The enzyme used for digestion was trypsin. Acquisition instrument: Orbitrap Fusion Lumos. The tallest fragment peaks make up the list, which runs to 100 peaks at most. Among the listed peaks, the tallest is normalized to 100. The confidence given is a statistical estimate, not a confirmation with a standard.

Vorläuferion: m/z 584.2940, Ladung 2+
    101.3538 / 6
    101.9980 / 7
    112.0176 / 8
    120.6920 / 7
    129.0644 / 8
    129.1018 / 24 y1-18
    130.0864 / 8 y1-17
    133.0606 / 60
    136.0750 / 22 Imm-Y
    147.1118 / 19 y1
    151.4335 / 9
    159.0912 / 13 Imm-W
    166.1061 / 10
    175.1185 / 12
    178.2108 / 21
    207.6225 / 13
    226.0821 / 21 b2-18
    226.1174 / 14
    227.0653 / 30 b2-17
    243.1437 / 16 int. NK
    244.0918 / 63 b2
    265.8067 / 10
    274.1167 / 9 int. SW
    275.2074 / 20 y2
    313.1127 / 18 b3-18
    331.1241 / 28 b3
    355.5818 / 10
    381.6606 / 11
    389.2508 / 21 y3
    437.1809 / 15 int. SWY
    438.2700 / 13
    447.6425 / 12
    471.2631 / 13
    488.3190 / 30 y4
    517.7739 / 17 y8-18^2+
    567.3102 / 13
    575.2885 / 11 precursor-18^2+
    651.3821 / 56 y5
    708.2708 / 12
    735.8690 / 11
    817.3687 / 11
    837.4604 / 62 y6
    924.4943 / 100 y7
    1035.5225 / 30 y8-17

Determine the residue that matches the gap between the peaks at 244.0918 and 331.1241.
It works out to 87.0323, which fits serine (S) (residue mass 87.0320).

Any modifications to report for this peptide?
No, nothing to report.

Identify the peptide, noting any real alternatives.
DQSWYVNKK (0.99)

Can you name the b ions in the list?
b2 and b3.